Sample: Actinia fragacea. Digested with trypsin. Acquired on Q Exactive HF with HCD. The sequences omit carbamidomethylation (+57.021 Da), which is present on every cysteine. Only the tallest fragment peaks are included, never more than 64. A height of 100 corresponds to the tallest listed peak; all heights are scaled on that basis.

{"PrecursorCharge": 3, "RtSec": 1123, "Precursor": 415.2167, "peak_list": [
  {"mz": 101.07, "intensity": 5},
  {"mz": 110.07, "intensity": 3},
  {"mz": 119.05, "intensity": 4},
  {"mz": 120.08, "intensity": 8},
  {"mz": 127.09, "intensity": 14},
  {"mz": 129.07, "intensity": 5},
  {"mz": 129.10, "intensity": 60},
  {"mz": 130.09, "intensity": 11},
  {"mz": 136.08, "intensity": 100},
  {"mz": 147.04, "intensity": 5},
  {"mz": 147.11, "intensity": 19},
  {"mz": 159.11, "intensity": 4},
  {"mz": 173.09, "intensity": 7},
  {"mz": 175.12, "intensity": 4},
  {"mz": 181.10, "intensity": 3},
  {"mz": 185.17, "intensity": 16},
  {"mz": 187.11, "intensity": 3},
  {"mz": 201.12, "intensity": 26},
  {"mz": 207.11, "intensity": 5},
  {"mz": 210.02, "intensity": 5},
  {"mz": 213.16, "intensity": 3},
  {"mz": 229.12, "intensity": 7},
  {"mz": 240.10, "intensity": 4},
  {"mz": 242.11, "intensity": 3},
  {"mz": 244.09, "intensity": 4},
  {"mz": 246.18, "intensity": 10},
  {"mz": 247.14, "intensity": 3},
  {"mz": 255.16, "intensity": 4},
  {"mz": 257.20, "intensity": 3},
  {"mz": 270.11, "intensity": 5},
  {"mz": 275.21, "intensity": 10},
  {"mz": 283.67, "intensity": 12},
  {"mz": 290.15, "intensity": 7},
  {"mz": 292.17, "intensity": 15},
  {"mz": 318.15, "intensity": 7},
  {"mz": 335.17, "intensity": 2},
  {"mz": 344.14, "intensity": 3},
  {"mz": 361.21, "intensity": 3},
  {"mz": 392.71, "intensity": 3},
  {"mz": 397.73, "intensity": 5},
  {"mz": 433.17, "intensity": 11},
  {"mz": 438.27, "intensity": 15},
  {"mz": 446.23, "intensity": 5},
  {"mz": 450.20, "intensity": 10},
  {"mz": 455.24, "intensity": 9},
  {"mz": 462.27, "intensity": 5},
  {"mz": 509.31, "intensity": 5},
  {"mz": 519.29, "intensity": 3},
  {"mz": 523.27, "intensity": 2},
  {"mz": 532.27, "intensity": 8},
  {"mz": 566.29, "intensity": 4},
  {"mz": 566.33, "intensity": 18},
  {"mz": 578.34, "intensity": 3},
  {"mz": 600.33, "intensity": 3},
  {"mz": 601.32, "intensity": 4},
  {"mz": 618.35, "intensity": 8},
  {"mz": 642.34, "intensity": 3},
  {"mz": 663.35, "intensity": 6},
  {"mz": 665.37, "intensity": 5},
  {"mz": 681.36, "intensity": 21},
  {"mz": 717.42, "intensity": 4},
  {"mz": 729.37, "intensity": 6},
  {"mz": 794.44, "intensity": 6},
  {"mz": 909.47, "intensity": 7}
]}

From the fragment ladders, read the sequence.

Given a precursor m/z of 415.2167 and a charge of 3+, the neutral mass equals 1242.628 Da.

y series | from C-terminus | start H2O + H+ (19.018):
y1 147.11: +128.09 = K
y2 275.21: +128.10 = K
y3 438.27: +163.06 = Y
y4 509.31: +71.04 = A
y5 566.33: +57.02 = G
y6 681.36: +115.03 = D
y7 794.44: +113.08 = L/I
y8 909.47: +115.03 = D
End of the y ladder to MH+: 334.17 = an unassigned stretch

For the b series, read from the N-terminus and start from a proton (1.007):
b(n) 335.17: +334.16 = an unassigned stretch
b(n) 450.20: +115.03 = D

The steps fix <gap 334.16>DLDGAYKK, where a mass stands for residues that they leave open. Mass does not tell L from I, so L stands for either.

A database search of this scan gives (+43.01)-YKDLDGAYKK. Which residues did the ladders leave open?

- (+43.01)-YK: calculated 334.164, observed 334.16
Calculated mass 1242.624 Da; observed 1242.628 Da.

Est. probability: 90%
Ion assignments: y1+ at 147.11, y2+ at 275.21, y3+ at 438.27, y4+ at 509.31, y4++ at 255.16, y5+ at 566.33, y5++ at 283.67, y6+ at 681.36, y7+ at 794.44, y7++ at 397.73, y8+ at 909.47, y8++ at 455.24, y9++ at 519.29, b2+ at 335.17, b3+ at 450.20, y1-H2O+ at 129.10, y1-NH3+ at 130.09, y2-H2O+ at 257.20, y6-H2O+ at 663.35, y8-H2O++ at 446.23, b2-NH3+ at 318.15, b3-NH3+ at 433.17, internal GA-CO at 101.07, internal GA at 129.07, internal DL-CO at 201.12, internal DL at 229.12, internal DGA at 244.09, internal YK at 292.17, internal DLD at 344.14, imm Y at 136.08